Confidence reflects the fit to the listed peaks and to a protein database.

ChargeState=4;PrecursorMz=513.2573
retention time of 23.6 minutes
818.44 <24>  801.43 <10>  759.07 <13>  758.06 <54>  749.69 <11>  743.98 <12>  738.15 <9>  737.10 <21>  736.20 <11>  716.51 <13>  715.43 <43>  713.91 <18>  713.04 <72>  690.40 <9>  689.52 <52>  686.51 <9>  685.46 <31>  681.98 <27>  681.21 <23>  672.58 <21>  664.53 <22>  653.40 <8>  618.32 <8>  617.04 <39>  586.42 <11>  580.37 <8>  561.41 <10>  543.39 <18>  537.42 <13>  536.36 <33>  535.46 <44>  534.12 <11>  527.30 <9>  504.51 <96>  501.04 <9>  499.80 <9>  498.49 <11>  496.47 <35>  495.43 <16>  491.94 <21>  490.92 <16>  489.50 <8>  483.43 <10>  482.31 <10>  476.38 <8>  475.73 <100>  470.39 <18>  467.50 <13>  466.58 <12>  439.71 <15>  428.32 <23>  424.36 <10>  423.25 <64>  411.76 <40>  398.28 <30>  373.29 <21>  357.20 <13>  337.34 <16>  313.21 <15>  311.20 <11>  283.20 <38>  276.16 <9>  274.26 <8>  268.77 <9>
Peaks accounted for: 276.16 (y2); 423.25 (y3); 536.36 (y4); 801.43 (y6); 535.46 (y8++); 617.04 (y9++); 411.76 (y9+++); 398.28 (b3); 561.41 (b4); 818.44 (b6); 689.52 (b10++); 758.06 (b11++); 424.36 (y3 isotope); 537.42 (y4 isotope)
First choice: RIQYQEYHMQHLFTR
Confidence in the match: confident, 99%
PTMs: none
Calculated monoisotopic mass: 2049.0003 Da
Backbone bonds with an ion: 9 of 14
Organism: Trypanosoma brucei
Measured neutral mass: 2049.000 Da
Order not fixed by the main ion series: R1-Q3, Q5-E6, H8-M9, T14-R15

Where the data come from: The analysed material came from Trypanosoma brucei brucei TREU927. Affinity-purified small subunit assembly intermediate of the Trypanosoma brucei mitochondrial ribosome was analysed by LC-MS/MS to inventory mitoribosomal proteins and maturation factors. The inventory supported a cryo-EM structure. No comparison groups are designed. Sample details: strain: TREU927; material: affinity-purified mitoribosomal small subunit assembly intermediate. The proteins underwent trypsin digestion. Tandem mass spectra were obtained on LTQ Orbitrap Elite. Fragment masses are of low resolution, good to about 0.5 m/z.